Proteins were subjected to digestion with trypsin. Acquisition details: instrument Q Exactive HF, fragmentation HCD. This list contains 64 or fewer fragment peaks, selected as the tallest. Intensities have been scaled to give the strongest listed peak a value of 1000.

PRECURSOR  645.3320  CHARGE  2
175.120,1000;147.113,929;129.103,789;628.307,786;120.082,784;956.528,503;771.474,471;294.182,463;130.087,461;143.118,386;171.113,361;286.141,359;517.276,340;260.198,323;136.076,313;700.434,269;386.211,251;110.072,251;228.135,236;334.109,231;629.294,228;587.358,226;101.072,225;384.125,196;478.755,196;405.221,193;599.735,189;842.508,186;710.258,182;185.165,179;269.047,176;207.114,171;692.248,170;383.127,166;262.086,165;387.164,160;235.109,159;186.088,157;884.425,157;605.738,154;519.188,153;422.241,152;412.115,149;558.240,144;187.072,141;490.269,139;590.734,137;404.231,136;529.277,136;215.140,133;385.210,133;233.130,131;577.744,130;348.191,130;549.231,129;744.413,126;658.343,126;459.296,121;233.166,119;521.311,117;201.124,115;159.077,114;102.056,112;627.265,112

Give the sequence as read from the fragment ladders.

The precursor at m/z 645.3320, charge 2+, has a neutral mass of 1288.649 Da.

y ladder, read from the C-terminal end, beginning with water plus a proton (19.018):
y1 147.113: +128.095 = K
y2 260.198: +113.085 = L/I
y4 459.296: +199.098 = possibly A + Q (order not shown)
y5 587.358: +128.062 = Q
y6 700.434: +113.076 = L/I
y7 771.474: +71.040 = A
y8 842.508: +71.034 = A
Last y -> MH+ (whole peptide): 447.15 = unidentified residues

Start at 1.007 (a proton) and follow the b series from the N-terminus:
b(n) 187.072: +186.065 = possibly W, or A + D, or E + G (order not shown)
b(n) 334.109: +147.037 = M(+15.99)
b(n) 519.188: +185.079 = possibly A + N, or G + Q (order not shown)

Joining the ladders at b 334.109 and y 842.508: 114.05 = N

Reading, N- to C-terminus: [186.065 Da]M(+15.99)NAALQ[199.098 Da]LK (unresolved stretches are given as masses). Any L could be I.

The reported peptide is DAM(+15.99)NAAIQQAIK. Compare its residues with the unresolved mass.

186.065 Da is DA, whose residues add up to 186.064.
199.098 Da is QA, whose residues add up to 199.096.
Peptide mass: 1288.645 Da (calculated).

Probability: 99%
Fragment ions: 101.07 is imm(Q), 129.10 is y1-H2O, 130.09 is y1-NH3, 147.11 is y1, 159.08 is a2, 187.07 is b2, 260.20 is y2, 334.11 is b3, 459.30 is y4, 519.19 is b5, 587.36 is y5, 700.43 is y6, 771.47 is y7, 842.51 is y8